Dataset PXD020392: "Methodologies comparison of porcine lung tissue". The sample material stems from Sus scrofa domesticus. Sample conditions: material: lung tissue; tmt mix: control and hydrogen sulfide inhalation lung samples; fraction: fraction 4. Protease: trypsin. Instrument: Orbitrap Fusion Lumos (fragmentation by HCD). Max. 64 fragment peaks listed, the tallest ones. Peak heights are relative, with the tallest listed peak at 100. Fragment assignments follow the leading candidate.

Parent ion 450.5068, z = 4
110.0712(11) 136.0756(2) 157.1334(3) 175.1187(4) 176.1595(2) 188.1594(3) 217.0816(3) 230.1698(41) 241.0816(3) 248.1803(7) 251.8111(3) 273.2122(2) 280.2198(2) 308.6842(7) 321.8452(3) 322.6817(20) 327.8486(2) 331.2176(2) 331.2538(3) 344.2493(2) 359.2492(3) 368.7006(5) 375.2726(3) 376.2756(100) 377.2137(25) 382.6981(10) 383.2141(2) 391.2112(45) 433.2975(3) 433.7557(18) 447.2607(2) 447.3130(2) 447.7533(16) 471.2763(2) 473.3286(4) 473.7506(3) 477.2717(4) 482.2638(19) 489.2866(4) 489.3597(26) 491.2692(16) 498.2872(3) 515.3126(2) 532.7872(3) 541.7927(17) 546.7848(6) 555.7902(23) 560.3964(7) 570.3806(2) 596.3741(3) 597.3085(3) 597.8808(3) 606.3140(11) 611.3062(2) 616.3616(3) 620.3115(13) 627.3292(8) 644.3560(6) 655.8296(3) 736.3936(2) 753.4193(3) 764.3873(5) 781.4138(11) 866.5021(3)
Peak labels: 110.0712 is imm H | 217.0816 is int SE | 230.1698 is whole tag | 322.6817 is b3^2+ | 327.8486 is b6^3+ | 359.2492 is y1-17 | 376.2756 is y1 | 382.6981 is b4-17^2+ | 391.2112 is b4^2+ | 447.7533 is b5^2+ | 482.2638 is b6-18^2+ | 489.3597 is y2 | 491.2692 is b6^2+ | 498.2872 is b2-17 | 515.3126 is b2 | 546.7848 is b7-18^2+ | 555.7902 is b7^2+ | 560.3964 is y3 | 611.3062 is b8-18^2+ | 616.3616 is a3 | 620.3115 is b8^2+ | 627.3292 is b3-17 | 644.3560 is b3 | 655.8296 is b9^2+ | 753.4193 is a4 | 764.3873 is b4-17 | 781.4138 is b4
Proposed sequence: (tmt)-REEHLSEEAIK(tmt) - high
Molecular formula: C72[13C]8H133N19[15N]2O25; Backbone bonds with an ion: 9 of 10; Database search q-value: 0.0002; Measured neutral mass: 1797.998 Da